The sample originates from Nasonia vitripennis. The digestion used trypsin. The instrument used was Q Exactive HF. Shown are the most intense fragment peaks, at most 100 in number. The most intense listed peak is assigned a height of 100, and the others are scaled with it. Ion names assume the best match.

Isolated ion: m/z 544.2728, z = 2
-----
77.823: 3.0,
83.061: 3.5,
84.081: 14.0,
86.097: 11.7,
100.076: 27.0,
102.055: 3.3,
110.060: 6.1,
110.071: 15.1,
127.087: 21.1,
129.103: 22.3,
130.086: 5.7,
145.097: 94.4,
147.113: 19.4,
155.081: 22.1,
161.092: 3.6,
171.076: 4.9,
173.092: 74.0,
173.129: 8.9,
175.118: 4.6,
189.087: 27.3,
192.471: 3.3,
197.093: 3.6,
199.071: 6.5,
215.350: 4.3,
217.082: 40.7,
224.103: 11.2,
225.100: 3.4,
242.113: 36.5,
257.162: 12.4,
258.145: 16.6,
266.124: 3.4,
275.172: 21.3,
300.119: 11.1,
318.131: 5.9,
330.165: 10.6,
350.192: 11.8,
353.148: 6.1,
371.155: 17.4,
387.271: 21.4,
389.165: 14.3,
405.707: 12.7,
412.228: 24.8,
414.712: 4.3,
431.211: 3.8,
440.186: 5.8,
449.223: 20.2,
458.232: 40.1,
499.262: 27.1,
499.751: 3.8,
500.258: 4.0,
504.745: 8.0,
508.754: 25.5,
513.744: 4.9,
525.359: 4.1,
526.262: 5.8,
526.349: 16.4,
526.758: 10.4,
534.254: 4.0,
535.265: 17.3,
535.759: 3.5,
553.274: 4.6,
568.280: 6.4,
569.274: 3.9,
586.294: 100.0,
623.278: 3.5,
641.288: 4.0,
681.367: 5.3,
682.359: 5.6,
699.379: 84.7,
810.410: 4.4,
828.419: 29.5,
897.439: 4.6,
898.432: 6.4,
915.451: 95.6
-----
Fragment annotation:
y5	586.294
y8	915.451
a2	145.097
y6	699.379
b2	173.092
int(SE)	217.082
y8²⁺	458.232
b3-H2O	242.113
y7	828.419
int(TS)	189.087
y4	499.262
y9²⁺	508.754
y3	412.228
y1-H2O	129.103
b2-H2O	155.081
y2	275.172
y8-H2O²⁺	449.223
y1	147.113
b4-H2O	371.155
p-H2O²⁺	535.265
y2-NH3	258.145
imm. H	110.071
b4	389.165
imm. K-NH3	84.081
y7-H2O²⁺	405.707
y2-H2O	257.162
y6²⁺	350.192
imm. L/I	86.097
int(TSE-H2O)	300.119
int(SEL)	330.165
int(SE-H2O)	199.071
y5-H2O	568.280
y8-NH3	898.432
int(TSE)	318.131
int(SSHQ)	440.186
y1-NH3	130.086
y6-H2O	681.367
int(TS-H2O)	171.076
y8-H2O	897.439
y7-H2O	810.410
y7²⁺	414.712
int(TSEL)	431.211
y9-H2O²⁺	499.751
int(TS-CO)	161.092
p-NH3²⁺	535.759
int(HQ)	266.124
imm. E	102.055
Match: ATSELSSHQK (confident, 99%)
Modifications: none
Formula: C44H74N14O18
Monoisotopic mass: 1086.5306 Da
Error: +0.5 ppm
Matched intensity: 84%
Cleavages seen: 9 of 9
Protein: Proteasome subunit alpha type (100118637, A0A7M7GCB5)
Position in protein: 52-61
Precursor neutral mass: 1086.531 Da